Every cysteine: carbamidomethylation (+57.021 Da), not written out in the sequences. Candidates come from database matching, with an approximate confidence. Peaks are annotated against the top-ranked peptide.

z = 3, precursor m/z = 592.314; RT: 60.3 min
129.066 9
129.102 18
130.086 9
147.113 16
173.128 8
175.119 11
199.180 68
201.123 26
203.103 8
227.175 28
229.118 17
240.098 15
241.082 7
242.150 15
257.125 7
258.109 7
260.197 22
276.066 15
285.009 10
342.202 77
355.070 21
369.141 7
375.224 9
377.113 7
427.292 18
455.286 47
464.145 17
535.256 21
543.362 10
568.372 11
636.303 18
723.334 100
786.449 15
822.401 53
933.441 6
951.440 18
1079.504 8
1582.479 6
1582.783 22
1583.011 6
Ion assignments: 723.334 [y6], 342.202 [b3], 199.180 [a2], 822.401 [y7], 455.286 [b4], 227.175 [b2], 201.123 [int ID-CO], 260.197 [y2], 535.256 [y4], 951.440 [y8], 427.292 [a4], 129.102 [y1-H2O], 636.303 [y5], 229.118 [int ID], 464.145 [int STCD], 147.113 [y1], 276.066 [int CD], 240.098 [int QE-H2O], 242.150 [int IQ], 568.372 [b5], 130.086 [y1-NH3], 375.224 [y3], 1079.504 [y9], 377.113 [int TCD], 257.125 [int QQ], 258.109 [int QE], 933.441 [y8-H2O]
Candidate peptides: {"LIDIIQQEVSTCDLK": 0.99}
Mods: only the fixed ones | Chemical formula: C76H131N19O27S | Monoisotopic mass: 1773.9183 Da | Share of listed intensity explained: 83% | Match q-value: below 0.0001 | Protein match: Small ribosomal subunit protein eS1 (G4M051) | Position in protein: 169-183 | Organism: Schistosoma mansoni | Measured neutral mass: 1773.920 Da

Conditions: The sample was prepared from Schistosoma mansoni. Proteins were cut into peptides with trypsin.